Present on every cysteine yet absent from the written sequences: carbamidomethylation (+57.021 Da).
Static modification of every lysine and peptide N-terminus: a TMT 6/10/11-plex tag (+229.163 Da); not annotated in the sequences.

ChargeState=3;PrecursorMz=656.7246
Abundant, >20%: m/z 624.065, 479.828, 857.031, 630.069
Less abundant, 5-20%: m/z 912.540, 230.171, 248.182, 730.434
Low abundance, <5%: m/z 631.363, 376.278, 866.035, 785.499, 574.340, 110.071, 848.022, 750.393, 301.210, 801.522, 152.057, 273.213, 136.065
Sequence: ASSVGVLS(+79.97)PQKK [99%]
Modified residues: phosphorylation on S8
Elemental formula: C76[13C]12H154N18[15N]3O26P
Calculated mass: 1967.1425 Da
Cleavages seen: 6 of 11
Protein: HMG domain-containing protein 4 (HMGXB4, Q9UGU5)
Position in protein: 490-501
Precursor neutral mass: 1967.152 Da
Identified fragments: 376.28 (y1); 479.83 (y4++); 301.21 (b1); 574.34 (b4); 631.36 (b5); 730.43 (b6); 785.50 (y11-H3PO4++); 912.54 (b8-H3PO4); 273.21 (a1); 624.07 (precursor-H3PO4+++); 230.17 (tag ion)

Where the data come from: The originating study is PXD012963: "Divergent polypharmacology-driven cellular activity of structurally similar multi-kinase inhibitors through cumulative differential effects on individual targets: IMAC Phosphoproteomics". Species: Homo sapiens. The sample: strain: NCI-H1155; material: cells; health: lung cancer cell line; dose: 1 µM; time: 3 h; extract: IMAC phosphopeptide enrichment; tmt channels: DMSO vehicle, foretinib, cabozantinib (duplicates each). For digestion, trypsin was used. The instrument in this experiment was Q Exactive.